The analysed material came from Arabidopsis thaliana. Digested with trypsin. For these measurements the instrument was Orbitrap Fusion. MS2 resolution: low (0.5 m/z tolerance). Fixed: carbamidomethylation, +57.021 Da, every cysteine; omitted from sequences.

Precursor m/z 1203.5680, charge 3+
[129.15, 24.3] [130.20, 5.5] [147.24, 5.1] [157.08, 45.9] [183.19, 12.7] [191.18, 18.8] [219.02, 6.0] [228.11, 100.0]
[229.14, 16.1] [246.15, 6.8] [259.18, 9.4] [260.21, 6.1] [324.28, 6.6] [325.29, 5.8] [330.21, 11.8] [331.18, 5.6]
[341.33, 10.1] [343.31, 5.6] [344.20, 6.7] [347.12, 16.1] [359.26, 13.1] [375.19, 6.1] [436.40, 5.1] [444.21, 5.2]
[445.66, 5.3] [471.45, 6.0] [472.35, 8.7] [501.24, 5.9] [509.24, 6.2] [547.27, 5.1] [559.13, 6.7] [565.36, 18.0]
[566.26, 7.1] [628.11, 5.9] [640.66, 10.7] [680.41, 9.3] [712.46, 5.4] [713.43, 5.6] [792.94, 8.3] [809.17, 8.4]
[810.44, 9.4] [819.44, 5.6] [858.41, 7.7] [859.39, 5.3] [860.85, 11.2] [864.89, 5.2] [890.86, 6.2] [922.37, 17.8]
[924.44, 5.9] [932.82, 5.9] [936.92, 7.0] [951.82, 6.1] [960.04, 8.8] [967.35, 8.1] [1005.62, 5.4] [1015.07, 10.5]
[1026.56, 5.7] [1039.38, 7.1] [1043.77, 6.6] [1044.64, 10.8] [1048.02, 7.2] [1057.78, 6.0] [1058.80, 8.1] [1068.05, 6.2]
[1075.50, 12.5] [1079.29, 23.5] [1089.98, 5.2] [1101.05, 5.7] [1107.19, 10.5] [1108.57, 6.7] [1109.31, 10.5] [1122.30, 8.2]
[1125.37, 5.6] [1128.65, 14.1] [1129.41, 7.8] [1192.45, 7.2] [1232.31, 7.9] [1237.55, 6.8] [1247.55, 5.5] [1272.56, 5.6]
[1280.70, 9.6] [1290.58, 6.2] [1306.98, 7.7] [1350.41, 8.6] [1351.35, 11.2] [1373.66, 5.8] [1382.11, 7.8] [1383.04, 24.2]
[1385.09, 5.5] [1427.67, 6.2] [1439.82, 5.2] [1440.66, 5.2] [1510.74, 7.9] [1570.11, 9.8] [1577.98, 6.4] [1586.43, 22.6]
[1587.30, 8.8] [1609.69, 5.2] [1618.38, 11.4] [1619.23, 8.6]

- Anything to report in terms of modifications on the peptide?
  Yes. Present: oxidation on M32.

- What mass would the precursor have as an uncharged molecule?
  Result 3607.682 Da; calc: (m/z − 1.00728) × 3.

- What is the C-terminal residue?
  Lysine [K].

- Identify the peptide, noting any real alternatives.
  GVAFPTCISVNNTVGHFSPLASDESVLEDGDM[Oxidation]VK, confident, 98%

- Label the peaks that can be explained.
  147.24 -> y1 | 246.15 -> y2 | 565.36 -> y5 | 680.41 -> y6 | 809.17 -> y7 | 922.37 -> y8 | 1108.57 -> y10 | 1237.55 -> y11 | 1510.74 -> y14 | 860.85 -> y16^2 | 1232.31 -> y23^2 | 1382.11 -> y26^2 | 157.08 -> b2 | 228.11 -> b3 | 472.35 -> b5 | 547.27 -> y5-18 | 347.12 -> a4 | 129.15 -> a2 or y1-18 | 566.26 -> y5+i

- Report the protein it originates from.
  ERBB-3 BINDING PROTEIN 1 (EBP1, Q96327), residues 76 to 109.

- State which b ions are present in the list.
  b2, b3 and b5.

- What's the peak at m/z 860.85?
  The peak at m/z 860.85 comes from y16^2, that is, the last 16 residues (PLASDESVLEDGDMVK), charge 2+.

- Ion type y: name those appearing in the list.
  y1, y2, y5, y6, y7, y8, y10, y11, y14, y16, y23 and y26.